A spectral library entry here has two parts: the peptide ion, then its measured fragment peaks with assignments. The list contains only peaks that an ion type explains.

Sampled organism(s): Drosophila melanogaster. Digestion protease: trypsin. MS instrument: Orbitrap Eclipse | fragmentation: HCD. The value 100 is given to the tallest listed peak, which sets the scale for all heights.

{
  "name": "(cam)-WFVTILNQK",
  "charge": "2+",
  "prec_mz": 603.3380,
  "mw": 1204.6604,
  "mass": [120.081, 129.102, 130.086, 147.113, 159.092, 173.128, 183.112, 187.144, 199.180, 201.123, 215.139, 216.113, 227.175, 228.134, 243.109, 257.161, 258.145, 275.172, 296.197, 314.208, 328.224, 356.194, 363.182, 372.188, 389.214, 391.177, 485.271, 490.244, 502.298, 573.283, 615.382, 686.366, 716.429, 797.489, 798.475, 815.497, 945.541, 962.565],
  "height": [20, 25, 4, 9, 10, 3, 3, 7, 10, 4, 6, 100, 10, 4, 7, 6, 12, 8, 7, 5, 3, 5, 47, 11, 37, 21, 8, 5, 43, 10, 20, 5, 53, 3, 4, 77, 6, 56],
  "label": ["immonium F", "y1-H2O", "y1-NH3", "y1", "immonium W", "int. VT-CO", "int. VT-H2O", "int. TI-CO", "int. IL-CO", "int. VT", "int. TI", "a1", "int. IL", "int. LN", "int. NQ", "y2-H2O", "y2-NH3", "y2", "int. VTI-H2O", "int. VTI", "int. TIL", "int. LNQ", "a2", "y3-NH3", "y3", "b2", "y4-NH3", "b3", "y4", "b4-H2O", "y5", "b5-H2O", "y6", "y7-H2O", "y7-NH3", "y7", "y8-NH3", "y8"]
}
Estimated probability: 90%

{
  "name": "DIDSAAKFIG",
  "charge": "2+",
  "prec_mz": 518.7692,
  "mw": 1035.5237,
  "mass": [120.081, 171.113, 189.123, 201.123, 229.119, 256.093, 271.177, 274.104, 344.145, 345.141, 347.207, 358.209, 389.255, 413.167, 418.246, 460.292, 464.287, 484.204, 502.215, 535.324, 555.241, 573.252, 606.362, 693.394, 701.347, 808.420, 820.419, 830.404, 848.414],
  "height": [11, 2, 3, 100, 15, 6, 2, 6, 5, 10, 2, 2, 2, 2, 3, 2, 6, 3, 2, 5, 2, 6, 2, 4, 2, 8, 1, 4, 16],
  "label": ["immonium F", "y2-H2O", "y2", "a2", "b2", "int. DSA-H2O", "int. AAK", "int. DSA", "b3", "int. DSAA", "int. AKF", "int. SAAK", "int. KFI", "b4-H2O", "int. AAKF", "int. AKFI", "y4", "b5-H2O", "b5", "y5", "b6-H2O", "b6", "y6", "y7", "b7", "y8", "a8", "b8-H2O", "b8"]
}
Estimated probability: 99%

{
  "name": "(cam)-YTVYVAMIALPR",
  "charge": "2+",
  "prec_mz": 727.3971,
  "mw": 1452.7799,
  "mass": [136.076, 143.118, 171.113, 173.128, 175.119, 183.112, 183.149, 193.097, 201.123, 211.144, 235.144, 255.145, 263.139, 272.172, 294.145, 304.130, 316.169, 322.140, 368.230, 385.257, 403.198, 421.209, 456.293, 556.276, 569.378, 584.272, 683.340, 700.417, 754.377, 771.455, 870.523, 1033.586, 1132.655, 1215.693, 1233.702],
  "height": [15, 5, 6, 6, 10, 2, 4, 65, 5, 3, 3, 6, 3, 15, 13, 68, 2, 18, 2, 8, 43, 12, 11, 4, 12, 12, 6, 21, 6, 60, 47, 100, 77, 2, 23],
  "label": ["immonium Y", "int. VA-CO", "int. VA", "int. TV-CO", "y1", "int. TV-H2O", "int. LP-CO", "a1", "int. TV", "int. LP", "int. VY-CO", "y2-NH3", "int. VY", "y2", "a2", "b2-H2O", "int. AMI", "b2", "y3-NH3", "y3", "b3-H2O", "b3", "y4", "a4", "y5", "b4", "b5", "y6", "b6", "y7", "y8", "y9", "y10", "y11-H2O", "y11"]
}
Estimated probability: 85%

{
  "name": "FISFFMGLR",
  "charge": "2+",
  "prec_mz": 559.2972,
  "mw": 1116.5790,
  "mass": [120.081, 158.092, 175.118, 201.123, 207.113, 233.165, 235.108, 261.160, 271.177, 328.197, 330.181, 345.223, 348.191, 382.176, 459.238, 476.263, 623.332, 770.400, 839.425, 840.409, 857.431, 952.513, 970.515],
  "height": [37, 1, 4, 2, 5, 53, 3, 11, 1, 3, 2, 3, 2, 3, 3, 5, 12, 14, 2, 2, 100, 2, 6],
  "label": ["immonium F", "y1-NH3", "y1", "int. IS", "int. SF-CO", "a2", "int. SF", "b2", "y2-NH3", "y3-NH3", "b3-H2O", "y3", "b3", "int. SFF", "y4-NH3", "y4", "y5", "y6", "y7-H2O", "y7-NH3", "y7", "y8-H2O", "y8"]
}
Estimated probability: 99%

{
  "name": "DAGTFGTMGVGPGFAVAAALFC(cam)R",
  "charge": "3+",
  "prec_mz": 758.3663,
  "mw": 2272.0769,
  "mass": [158.092, 159.076, 175.119, 187.071, 212.103, 214.119, 230.113, 242.150, 244.093, 318.123, 327.130, 335.149, 345.139, 373.188, 474.198, 482.218, 595.302, 650.277, 666.339, 737.376, 763.309, 808.413, 907.481, 919.397, 937.406, 976.417, 978.515, 994.428, 1130.486, 1148.501, 1279.658, 1336.681, 1348.595, 1366.606],
  "height": [25, 9, 14, 7, 11, 10, 8, 6, 6, 8, 10, 8, 10, 8, 7, 36, 44, 7, 54, 70, 9, 100, 42, 15, 11, 8, 37, 6, 7, 11, 7, 8, 7, 10],
  "label": ["y1-NH3", "a2", "y1", "b2", "int. GPG", "int. GVG", "int. AGT", "int. AVA", "b3", "y2-NH3", "b4-H2O", "y2", "b4", "int. PGFA", "b5-H2O", "y3", "y4", "b7", "y5", "y6", "b8-H2O", "y7", "y8", "b10-H2O", "b10", "b11-H2O", "y9", "b11", "b13-H2O", "b13", "y12", "y13", "b15-H2O", "b15"]
}
Estimated probability: 99%